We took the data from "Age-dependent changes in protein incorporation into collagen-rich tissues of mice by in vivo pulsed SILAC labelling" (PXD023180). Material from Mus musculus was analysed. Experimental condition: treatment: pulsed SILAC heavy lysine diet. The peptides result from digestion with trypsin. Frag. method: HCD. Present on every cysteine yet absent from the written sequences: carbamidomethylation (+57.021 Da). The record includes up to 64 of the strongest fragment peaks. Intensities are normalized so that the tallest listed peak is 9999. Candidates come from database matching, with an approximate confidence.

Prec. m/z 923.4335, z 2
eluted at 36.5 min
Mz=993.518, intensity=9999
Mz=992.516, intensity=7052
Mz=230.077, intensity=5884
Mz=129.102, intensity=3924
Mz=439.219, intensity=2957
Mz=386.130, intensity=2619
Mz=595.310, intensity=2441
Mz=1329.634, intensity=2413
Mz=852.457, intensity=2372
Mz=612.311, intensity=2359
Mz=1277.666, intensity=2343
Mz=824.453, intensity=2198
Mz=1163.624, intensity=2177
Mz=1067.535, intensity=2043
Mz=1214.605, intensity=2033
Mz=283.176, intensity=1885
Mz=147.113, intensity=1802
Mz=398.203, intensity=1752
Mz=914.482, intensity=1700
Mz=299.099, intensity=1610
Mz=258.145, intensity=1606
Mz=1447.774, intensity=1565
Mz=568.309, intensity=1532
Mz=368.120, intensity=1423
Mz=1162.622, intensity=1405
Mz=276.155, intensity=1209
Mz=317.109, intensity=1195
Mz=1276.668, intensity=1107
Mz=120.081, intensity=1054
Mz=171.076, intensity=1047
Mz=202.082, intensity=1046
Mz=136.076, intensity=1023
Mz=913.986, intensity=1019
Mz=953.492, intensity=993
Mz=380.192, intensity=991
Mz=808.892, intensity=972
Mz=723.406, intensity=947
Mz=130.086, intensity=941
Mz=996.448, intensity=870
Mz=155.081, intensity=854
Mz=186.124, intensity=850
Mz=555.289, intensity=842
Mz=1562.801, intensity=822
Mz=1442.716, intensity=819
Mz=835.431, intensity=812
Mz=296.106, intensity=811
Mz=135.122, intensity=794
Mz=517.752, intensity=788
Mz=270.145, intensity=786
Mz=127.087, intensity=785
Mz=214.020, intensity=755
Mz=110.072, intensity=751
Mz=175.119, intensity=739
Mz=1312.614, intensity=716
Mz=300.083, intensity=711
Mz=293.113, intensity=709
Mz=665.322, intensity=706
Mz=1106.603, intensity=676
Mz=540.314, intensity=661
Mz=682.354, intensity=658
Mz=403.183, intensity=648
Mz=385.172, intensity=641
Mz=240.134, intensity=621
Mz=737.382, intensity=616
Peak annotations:
- y1 +K, 147.113
- y2 +E, 276.155
- y3 +Y, 439.219
- y5 +GV, 595.310
- y6 +K, 723.406
- y7 +T, 824.453
- y8 +E, 953.492
- y9 +N, 1067.535
- y10 +F, 1214.605
- y11 +D, 1329.634
- y11^2+, 665.322
- y12 +L, 1442.716
- y14^2+ +SS, 808.892
- b2 +ND, 230.077
- b3 +S, 317.109
- y1-H2O, 129.102
- y1-NH3, 130.086
- y2-H2O, 258.145
- y11-NH3, 1312.614
- b3-H2O, 299.099
- b3-NH3, 300.083
- b4-H2O, 386.130
- a2, 202.082
- int DSSL, 403.183
- imm. F, 120.081
- imm. Y, 136.076
Peptide: NDSSLDFNETKGVYEK
How sure: firm, 99%
Molecular formula: C79H120N20O31
Termini: one end was not made by the enzyme